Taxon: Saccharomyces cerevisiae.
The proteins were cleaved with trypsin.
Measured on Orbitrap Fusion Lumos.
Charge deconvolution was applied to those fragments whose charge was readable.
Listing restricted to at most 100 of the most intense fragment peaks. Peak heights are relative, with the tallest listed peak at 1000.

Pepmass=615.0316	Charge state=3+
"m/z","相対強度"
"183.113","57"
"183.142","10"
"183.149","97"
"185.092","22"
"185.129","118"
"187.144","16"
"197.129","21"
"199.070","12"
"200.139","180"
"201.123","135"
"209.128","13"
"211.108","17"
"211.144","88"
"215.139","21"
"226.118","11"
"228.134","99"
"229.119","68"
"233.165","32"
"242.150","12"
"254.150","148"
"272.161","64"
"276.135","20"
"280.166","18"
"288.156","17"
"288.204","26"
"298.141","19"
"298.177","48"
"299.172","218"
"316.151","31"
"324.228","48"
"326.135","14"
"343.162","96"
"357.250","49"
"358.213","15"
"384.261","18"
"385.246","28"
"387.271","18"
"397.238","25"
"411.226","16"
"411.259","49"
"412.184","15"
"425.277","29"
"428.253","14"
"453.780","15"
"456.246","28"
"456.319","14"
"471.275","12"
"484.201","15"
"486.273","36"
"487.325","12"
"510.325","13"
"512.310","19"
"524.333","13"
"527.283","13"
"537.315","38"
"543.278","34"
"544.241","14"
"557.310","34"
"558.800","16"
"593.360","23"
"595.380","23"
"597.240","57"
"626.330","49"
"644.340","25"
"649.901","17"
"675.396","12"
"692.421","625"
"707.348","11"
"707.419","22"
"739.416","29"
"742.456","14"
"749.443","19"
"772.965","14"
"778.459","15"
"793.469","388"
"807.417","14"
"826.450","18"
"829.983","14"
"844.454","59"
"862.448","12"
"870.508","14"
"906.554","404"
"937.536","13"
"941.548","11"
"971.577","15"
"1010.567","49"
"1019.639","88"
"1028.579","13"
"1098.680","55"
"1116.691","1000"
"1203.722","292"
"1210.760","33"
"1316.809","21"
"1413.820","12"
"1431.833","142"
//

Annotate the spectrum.
y2 at 288.204, y3 at 387.271, y4 at 524.333, y6 at 692.421, y7 at 793.469, y7^2+ at 397.238, y8 at 906.554, y8^2+ at 453.780, y9 at 1019.639, y9^2+ at 510.325, y10 at 1116.691, y11 at 1203.722, y12 at 1316.809, y13 at 1431.833, y14^2+ at 772.965, y15^2+ at 829.983, b2 at 185.129, b3 at 299.172, b5 at 527.283, b9 at 937.536, y6-NH3 at 675.396, y10-H2O at 1098.680, y11-H2O^2+ at 593.360, y12-H2O^2+ at 649.901, y13-H2O at 1413.820, y13-H2O^2+ at 707.419, internal-LS-H2O at 183.113, internal-PI-CO at 183.149, internal-SP at 185.092, internal-LT-CO at 187.144, internal-LT-H2O at 197.129, internal-IN-CO at 200.139, internal-LS at 201.123, internal-PI at 211.144, internal-LT at 215.139, internal-IN at 228.134, internal-ID at 229.119, internal-LSP-H2O at 280.166, internal-DLS-H2O at 298.141, internal-LSP at 298.177, internal-DLS at 316.151, internal-PIL at 324.228, internal-NID at 343.162, internal-LSPI at 411.259, internal-PILT at 425.277, internal-INID at 456.246

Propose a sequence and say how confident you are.
- AINIDLSPILTPAHVIR	99%

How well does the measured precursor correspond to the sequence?
The calculated value is m/z 615.0315, and the resulting error is +0.1 ppm.

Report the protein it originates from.
Glutamate synthase [NADH] (GLT1, Q12680), residues 1261 to 1277.